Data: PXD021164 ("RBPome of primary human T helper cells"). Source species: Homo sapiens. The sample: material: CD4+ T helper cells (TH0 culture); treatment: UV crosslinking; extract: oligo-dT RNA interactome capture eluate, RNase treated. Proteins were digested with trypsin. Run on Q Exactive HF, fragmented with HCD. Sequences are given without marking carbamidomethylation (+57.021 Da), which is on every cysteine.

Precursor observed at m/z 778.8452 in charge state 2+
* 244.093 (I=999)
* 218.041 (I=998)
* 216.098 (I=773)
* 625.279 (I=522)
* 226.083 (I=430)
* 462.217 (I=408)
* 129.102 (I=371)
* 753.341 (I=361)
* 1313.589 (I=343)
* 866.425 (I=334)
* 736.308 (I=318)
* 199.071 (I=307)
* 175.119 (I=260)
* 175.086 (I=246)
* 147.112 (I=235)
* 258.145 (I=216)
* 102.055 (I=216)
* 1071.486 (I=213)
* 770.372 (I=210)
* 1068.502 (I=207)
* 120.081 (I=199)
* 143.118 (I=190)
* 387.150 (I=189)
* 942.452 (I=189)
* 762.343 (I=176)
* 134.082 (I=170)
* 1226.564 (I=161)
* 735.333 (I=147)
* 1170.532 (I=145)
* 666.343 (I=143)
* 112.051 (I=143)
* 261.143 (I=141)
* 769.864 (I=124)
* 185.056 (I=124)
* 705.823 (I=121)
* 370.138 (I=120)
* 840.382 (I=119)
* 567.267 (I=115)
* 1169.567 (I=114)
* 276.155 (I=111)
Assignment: NESGTW(ox)IQYGEEK
Confidence: probable
PTMs: oxidation on W6
Intensity explained: 59%
Bond coverage: 10 of 12
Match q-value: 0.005
From protein: Zinc finger CCCH-type antiviral protein 1 (ZC3HAV1, Q7Z2W4)
Location: 613-625
Neutral mass: 1555.676 Da
Order not shown by the fragments: N1-E2, G10-E11
Marked peaks: y1 147.112 | y2 276.155 | y4 462.217 | y5 625.279 | y6 753.341 | y7 866.425 | y8 1068.502 | y9 1169.567 | y10 1226.564 | y11 1313.589 | b2 244.093 | y1-H2O 129.102 | y2-H2O 258.145 | y6-H2O 735.333 | y6-NH3 736.308 | b2-H2O 226.083 | b4-H2O 370.138 | a2 216.098 | immonium E 102.055